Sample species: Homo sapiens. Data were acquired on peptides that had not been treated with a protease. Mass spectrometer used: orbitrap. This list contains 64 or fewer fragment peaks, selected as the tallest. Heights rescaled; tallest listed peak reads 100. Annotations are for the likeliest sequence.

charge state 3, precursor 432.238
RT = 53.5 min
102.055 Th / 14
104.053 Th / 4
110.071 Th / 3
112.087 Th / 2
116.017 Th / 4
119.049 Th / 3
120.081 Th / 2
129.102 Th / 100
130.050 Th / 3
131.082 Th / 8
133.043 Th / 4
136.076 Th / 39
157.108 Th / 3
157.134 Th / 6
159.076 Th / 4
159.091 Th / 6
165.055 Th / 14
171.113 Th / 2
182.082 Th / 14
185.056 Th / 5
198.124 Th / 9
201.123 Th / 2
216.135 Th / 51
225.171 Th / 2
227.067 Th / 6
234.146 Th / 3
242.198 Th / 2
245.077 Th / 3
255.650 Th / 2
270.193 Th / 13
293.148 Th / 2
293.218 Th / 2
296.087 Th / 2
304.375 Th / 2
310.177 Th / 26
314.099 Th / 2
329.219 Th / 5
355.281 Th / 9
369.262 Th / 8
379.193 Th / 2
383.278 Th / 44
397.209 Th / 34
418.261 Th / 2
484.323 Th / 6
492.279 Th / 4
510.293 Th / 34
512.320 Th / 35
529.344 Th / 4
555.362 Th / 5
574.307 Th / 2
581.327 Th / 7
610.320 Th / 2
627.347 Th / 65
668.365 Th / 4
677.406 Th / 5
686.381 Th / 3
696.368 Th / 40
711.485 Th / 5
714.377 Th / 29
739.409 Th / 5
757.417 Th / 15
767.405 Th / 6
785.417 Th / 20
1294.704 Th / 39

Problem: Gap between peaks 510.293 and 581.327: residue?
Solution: A gap of 71.034 fits alanine (A), residue mass 71.037.

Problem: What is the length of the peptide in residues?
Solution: The peptide has 11 residues.

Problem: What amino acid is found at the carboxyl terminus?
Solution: Tyrosine (Y)

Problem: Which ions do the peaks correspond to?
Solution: 627.347: b5 | 216.135: internal SK | 383.278: b3 | 696.368: b6-H2O | 1294.704: parent | 136.076: imm(Y) | 512.320: b4 | 397.209: y3 | 510.293: y4 | 714.377: b6 | 310.177: y2 | 785.417: b7 | 757.417: a7 | 182.082: y1 | 102.055: imm(E) | 270.193: b2 | 198.124: internal SK-H2O | 355.281: a3 | 131.082: internal SA-CO | 581.327: y5 | 227.067: internal ED-H2O | 484.323: a4 | 767.405: b7-H2O | 329.219: internal LSK | 668.365: y6 | 492.279: y4-H2O | 159.076: internal SA | 245.077: internal ED | 686.381: a6 | 201.123: internal LS | 242.198: a2 | 610.320: b5-NH3 | 255.650: y4²⁺ | 293.148: y2-NH3 | 112.087: imm(R-NH3)

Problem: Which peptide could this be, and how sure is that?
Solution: RLLEDSALSKY 0.99

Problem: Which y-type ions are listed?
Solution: y1, y2, y3, y4, y5 and y6.

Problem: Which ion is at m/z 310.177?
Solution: Peak at m/z 310.177, assigned y2: the last 2 residues (KY), charge 1+.